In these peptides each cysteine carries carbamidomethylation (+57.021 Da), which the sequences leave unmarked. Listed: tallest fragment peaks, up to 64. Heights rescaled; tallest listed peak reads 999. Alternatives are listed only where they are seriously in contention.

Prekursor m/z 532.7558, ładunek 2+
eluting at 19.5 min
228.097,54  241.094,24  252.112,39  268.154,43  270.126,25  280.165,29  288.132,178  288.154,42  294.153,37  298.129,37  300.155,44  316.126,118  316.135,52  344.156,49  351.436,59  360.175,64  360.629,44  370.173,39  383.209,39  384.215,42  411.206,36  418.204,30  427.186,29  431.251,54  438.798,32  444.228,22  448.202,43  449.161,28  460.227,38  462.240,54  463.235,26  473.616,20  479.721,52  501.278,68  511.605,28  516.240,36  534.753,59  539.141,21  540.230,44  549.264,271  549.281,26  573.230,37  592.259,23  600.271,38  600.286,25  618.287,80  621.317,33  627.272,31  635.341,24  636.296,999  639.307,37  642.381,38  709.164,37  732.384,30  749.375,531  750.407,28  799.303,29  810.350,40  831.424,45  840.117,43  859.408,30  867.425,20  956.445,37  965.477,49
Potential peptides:
#1 EWISSTGER	almost certain
Modifications: none; Intensity explained: 55%; Bonds covered: 4 of 8; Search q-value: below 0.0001; Precursor neutral mass: 1063.497 Da; Order not shown by the fragments: E1-W2, T6-R9
Ions assigned:
462.240 → y4
549.264 → y5
636.296 → y6
749.375 → y7
316.126 → b2
516.240 → b4
344.156 → y3-17
444.228 → y4-18
618.287 → y6-18
411.206 → b3-18
288.132 → a2
288.154 → internal-ISS

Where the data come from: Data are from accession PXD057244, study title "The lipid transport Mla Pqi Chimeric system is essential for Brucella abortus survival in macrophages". Sampled organism(s): Brucella abortus. Sample details: material: cell lysate; extract: Strep-tag affinity pull-down of MpcA (MagStrep XT beads). Digestion enzyme: trypsin. The experiment used timsTOF Pro as its mass spectrometer.